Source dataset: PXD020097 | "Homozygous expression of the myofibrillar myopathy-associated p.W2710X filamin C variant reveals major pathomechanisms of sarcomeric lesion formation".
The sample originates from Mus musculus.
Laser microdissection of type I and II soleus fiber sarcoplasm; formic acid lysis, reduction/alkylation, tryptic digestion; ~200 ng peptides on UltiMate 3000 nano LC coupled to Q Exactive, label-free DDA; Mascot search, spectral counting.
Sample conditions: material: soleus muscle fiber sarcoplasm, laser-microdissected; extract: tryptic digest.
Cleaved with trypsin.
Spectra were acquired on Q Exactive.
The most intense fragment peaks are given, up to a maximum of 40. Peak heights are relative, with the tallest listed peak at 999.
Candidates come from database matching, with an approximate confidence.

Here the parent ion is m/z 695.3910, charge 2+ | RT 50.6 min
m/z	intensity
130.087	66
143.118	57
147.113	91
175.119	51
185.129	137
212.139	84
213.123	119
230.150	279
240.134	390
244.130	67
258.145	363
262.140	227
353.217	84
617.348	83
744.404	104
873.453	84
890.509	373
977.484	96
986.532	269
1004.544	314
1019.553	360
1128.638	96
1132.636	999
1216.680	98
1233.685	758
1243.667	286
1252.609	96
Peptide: (cam)-VTLEYRPVIDK (80%)
Annotated peaks:
| m/z | ion |
|---|---|
| 130.087 | y1-NH3 |
| 147.113 | y1 |
| 230.150 | a2 |
| 240.134 | b2-H2O |
| 244.130 | y2-H2O |
| 258.145 | b2 |
| 262.140 | y2 |
| 353.217 | b3-H2O |
| 617.348 | y10(2+) |
| 890.509 | y7 |
| 1019.553 | y8 |
| 1128.638 | b9 |
| 1132.636 | y9 |
| 1233.685 | y10 |
| 1243.667 | b10 |